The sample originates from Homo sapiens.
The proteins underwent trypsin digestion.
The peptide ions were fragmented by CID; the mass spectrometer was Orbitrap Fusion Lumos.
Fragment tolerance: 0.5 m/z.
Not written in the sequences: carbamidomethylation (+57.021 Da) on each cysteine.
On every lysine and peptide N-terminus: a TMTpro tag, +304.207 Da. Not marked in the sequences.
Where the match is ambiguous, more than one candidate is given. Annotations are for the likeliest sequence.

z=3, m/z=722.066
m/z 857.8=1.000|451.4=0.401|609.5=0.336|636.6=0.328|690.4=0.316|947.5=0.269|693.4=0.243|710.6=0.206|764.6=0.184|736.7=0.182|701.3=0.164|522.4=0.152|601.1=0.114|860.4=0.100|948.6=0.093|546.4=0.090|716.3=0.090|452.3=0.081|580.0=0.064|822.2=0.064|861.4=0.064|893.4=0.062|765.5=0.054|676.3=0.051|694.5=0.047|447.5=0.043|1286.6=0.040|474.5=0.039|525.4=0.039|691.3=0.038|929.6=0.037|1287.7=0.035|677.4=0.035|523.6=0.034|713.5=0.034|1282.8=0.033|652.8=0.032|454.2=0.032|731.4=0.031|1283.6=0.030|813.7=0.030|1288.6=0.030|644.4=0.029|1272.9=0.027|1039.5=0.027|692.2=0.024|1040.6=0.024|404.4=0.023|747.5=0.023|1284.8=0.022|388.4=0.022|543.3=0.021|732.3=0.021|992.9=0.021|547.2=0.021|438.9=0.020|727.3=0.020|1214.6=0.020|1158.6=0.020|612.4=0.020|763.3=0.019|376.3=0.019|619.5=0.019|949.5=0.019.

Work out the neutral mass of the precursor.
From (m/z − 1.00728) × 3 we get 2163.176 Da.

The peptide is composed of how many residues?
17 residues long.

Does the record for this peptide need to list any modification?
No.

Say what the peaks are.
376.3 b1, 451.4 y1, 452.3 y1 isotope, 522.4 y2, 546.4 b3, 547.2 b3 isotope, 580.0 b10²⁺, 609.5 y10²⁺, 636.6 b11²⁺, 652.8 y11²⁺, 693.4 y4, 694.5 y4 isotope, 701.3 b12²⁺, 713.5 b5-H2O, 716.3 p-H2O³⁺, 731.4 b5, 736.7 b13²⁺, 747.5 y5-NH3, 764.6 y5 or b14²⁺, 857.8 b16²⁺, 860.4 b6, 861.4 b6 isotope, 929.6 b7-H2O, 947.5 b7, 948.6 b7 isotope, 1158.6 b10

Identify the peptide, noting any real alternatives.
AAVGQESPGGLEAGNAK, firm, 99%

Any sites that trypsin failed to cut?
No, none.

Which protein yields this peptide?
Sister chromatid cohesion protein PDS5 homolog A (PDS5A, Q29RF7), residues 1299 to 1315.

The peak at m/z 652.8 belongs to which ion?
At m/z 652.8: y11²⁺, corresponding to the last 11 residues (SPGGLEAGNAK), charge 2+.

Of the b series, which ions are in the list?
b1, b3, b5, b6, b7, b10, b11, b12, b13 and b16.